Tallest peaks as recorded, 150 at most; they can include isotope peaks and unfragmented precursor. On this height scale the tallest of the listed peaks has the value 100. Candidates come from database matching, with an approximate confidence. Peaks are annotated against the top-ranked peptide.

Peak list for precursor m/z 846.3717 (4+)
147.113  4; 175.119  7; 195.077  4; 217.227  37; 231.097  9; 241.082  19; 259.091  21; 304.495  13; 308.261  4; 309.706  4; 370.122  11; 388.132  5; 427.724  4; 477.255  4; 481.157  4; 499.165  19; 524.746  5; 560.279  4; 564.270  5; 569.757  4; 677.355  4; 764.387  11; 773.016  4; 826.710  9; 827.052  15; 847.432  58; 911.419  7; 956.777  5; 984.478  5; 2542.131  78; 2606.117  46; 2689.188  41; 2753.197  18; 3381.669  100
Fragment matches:
- y1 +R, 175.12
- y6, 564.27
- y7 +I, 677.36
- y8 +S, 764.39
- y9 +M[+15.9949], 911.42
- y10++ +H, 524.75
- y23, 2606.12
- y24 +F, 2753.20
- b2 +EE, 259.09
- b3 +E, 388.13
- y10-CH4SO, 984.48
- y23-CH4SO, 2542.13
- y24-CH4SO, 2689.19
- b2-H2O, 241.08
- b3-H2O, 370.12
- b4-H2O, 499.17
- a2, 231.10
Top candidate: EEEELFPESERPEM[+15.9949]LSEQEHM[+15.9949]SISGSSAR - 90%
Modified residues: oxidation on M14 and oxidation on M21
Chemical formula: C138H216N38O57S2
Theoretical neutral mass: 3381.4613 Da
Precursor error: -1.1 ppm
Backbone bonds with an ion: 10 of 28
Protein match: Poly(U)-binding-splicing factor PUF60 (PUF60, Q9UHX1)
Protein's organism: Homo sapiens
Observed mass: 3381.458 Da
Order taken from the database: E4-L5, P7-E19, S24-A28

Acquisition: The specimen is from Homo sapiens. The study tests a T2A self-cleaving peptide and a non-cleavable mutant as matched controls for TurboID proximity labeling, so that the protein of interest is present in both experimental and control setups. It is applied to find interactors of the glucocorticoid receptor and the SARS-CoV-2 nucleocapsid and NSP7 proteins in doxycycline-inducible human cells. Recorded for this sample: material: cells; extract: streptavidin pull-down of biotinylated proteins. Peptides were generated by digestion with trypsin. Note that the instrument was Q Exactive HF. Charge deconvolution was applied to those fragments whose charge was readable.